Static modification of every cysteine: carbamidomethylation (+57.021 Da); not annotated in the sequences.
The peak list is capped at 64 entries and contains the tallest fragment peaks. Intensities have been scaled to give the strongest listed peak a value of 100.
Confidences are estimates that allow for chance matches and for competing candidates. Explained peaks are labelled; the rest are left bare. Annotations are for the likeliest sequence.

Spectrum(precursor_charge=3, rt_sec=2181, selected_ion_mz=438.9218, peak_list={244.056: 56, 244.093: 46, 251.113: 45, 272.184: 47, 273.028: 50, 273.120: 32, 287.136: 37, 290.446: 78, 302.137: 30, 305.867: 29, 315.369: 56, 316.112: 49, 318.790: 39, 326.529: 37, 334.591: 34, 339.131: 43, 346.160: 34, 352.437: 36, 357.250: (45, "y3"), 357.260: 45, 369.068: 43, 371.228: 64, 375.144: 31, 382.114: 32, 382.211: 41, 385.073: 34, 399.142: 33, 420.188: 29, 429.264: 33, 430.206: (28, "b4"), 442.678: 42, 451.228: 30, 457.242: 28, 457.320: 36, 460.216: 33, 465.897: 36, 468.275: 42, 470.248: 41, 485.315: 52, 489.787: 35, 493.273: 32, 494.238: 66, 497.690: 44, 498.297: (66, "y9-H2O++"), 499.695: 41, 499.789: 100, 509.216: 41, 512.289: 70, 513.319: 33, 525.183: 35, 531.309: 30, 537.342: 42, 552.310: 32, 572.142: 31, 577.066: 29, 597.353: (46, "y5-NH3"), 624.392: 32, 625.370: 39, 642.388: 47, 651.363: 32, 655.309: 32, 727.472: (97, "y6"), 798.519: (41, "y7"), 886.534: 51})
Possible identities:
1. MGLQSALEKLPK [0.90]
Mods: none; Molecular formula: C58H103N15O17S; Calculated monoisotopic mass: 1313.7377 Da; Mass error: +4.5 ppm; Intensity explained: 12%; Cleavages seen: 4 of 11; Protein match: Chaperone protein ClpB (clpB, Q57B27); Residues: 62-73; Organism: Brucella abortus; Precursor neutral mass: 1313.744 Da; Residues the ladder does not order: M1-Q4, L7-K9, L10-K12

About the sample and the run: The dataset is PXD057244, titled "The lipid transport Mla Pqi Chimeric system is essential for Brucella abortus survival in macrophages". Sampled organism(s): Brucella abortus. Experimental condition: material: cell lysate; extract: Strep-tag affinity pull-down of MpcA (MagStrep XT beads). Digestion enzyme: trypsin. Acquired on timsTOF Pro.